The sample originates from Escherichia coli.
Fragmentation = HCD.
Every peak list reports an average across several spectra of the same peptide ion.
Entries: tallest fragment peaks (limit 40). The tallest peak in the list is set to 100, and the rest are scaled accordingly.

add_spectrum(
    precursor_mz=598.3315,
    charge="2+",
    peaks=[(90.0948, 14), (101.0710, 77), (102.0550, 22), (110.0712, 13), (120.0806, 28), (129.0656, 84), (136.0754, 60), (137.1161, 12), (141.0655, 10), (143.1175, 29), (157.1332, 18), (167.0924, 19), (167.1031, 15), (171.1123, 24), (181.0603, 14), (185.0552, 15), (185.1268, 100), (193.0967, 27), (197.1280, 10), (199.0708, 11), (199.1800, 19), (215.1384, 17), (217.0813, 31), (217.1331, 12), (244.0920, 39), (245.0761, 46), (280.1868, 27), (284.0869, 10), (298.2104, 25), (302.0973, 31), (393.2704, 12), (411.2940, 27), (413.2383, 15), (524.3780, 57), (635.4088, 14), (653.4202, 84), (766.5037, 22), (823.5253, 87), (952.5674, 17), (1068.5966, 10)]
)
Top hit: GADEGIELLIR(+10.01)
Probability correct: 99%
PTMs: a heavy SILAC label on R11
Molecular formula: C45[13C]6H88N10[15N]4O18
Calculated mass: 1194.6484 Da
Bonds covered: 9 of 10
Organism: Escherichia coli
What each peak is: y1 (185.1268) | y2 (298.2104) | y3 (411.2940) | y4 (524.3780) | y5 (653.4202) | y6 (766.5037) | y7 (823.5253) | y8 (952.5674) | b2 (129.0656) | b3 (244.0920) | y5-18 (635.4088) | a2 (101.0710) | int. GI-28 (143.1175) | int. GI (171.1123) | int. DE-28 (217.0813) | int. DE (245.0761) | int. DEG-18 (284.0869) | int. DEG (302.0973) | int. GIEL (413.2383) | E immonium (102.0550)